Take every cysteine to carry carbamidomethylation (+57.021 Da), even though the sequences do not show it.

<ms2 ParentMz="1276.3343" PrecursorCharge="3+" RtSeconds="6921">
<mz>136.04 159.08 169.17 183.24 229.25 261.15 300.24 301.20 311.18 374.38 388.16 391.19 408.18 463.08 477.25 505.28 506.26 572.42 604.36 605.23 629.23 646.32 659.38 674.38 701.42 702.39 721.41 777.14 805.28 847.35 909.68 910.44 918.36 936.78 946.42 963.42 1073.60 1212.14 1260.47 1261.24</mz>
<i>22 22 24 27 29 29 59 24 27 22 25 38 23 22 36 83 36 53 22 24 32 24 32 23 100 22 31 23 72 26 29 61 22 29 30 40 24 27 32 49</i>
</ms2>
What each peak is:
261.15 y2
374.38 y3
572.42 y5
659.38 y6
1212.14 y21^2
1260.47 y22^2
229.25 b2
300.24 b3
963.42 b8
604.36 b10^2
946.42 b8-17 or b17-18^2
136.04 immonium Y
159.08 immonium W
Best match: VEAYLSNWFPTPPPVNPVPLPYLYHLYSPTLNK 90%
Modifications: none
Molecular formula: C187H268N40O47
Calculated monoisotopic mass: 3825.9811 Da
Precursor error: +0.0 ppm
Cleavages seen: 10 of 32
From protein: Putative virion structural protein 25 (SPN3US_0258, G5DF01)
Precursor neutral mass: 3825.981 Da

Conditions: The material is from Salmonella phage SPN3US. Sample conditions: material: cells; medium: M9CA medium with glucose. Proteins were proteolysed with trypsin. The data come from Orbitrap Fusion Lumos. Fragment tolerance: 0.5 m/z.